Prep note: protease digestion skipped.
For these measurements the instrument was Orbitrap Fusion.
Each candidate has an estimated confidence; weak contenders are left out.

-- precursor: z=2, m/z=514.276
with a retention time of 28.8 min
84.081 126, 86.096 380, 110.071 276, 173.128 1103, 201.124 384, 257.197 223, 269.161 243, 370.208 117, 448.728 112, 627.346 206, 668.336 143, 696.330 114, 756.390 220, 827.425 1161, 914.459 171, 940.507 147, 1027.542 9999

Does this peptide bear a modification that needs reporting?
None.

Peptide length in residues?
It contains 9 residues.

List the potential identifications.
SLAEKETHL (near certain, 99%)

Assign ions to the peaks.
269.161 -> y(2), 370.208 -> y(3), 627.346 -> y(5), 756.390 -> y(6), 827.425 -> y(7), 940.507 -> y(8), 201.124 -> b(2), 448.728 -> b(8)++, 173.128 -> a(2), 1027.542 -> prec, 84.081 -> imm K-NH3, 86.096 -> imm L/I, 110.071 -> imm H

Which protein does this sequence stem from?
ELKS/Rab6-interacting/CAST family member 1 (ERC1, Q8IUD2), residues 901 to 909.

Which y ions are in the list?
y2, y3, y5, y6, y7 and y8.

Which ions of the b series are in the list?
b2 and b8.

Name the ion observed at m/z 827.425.
The peak at m/z 827.425 belongs to y(7), i.e. the last 7 residues (AEKETHL), charge 1+.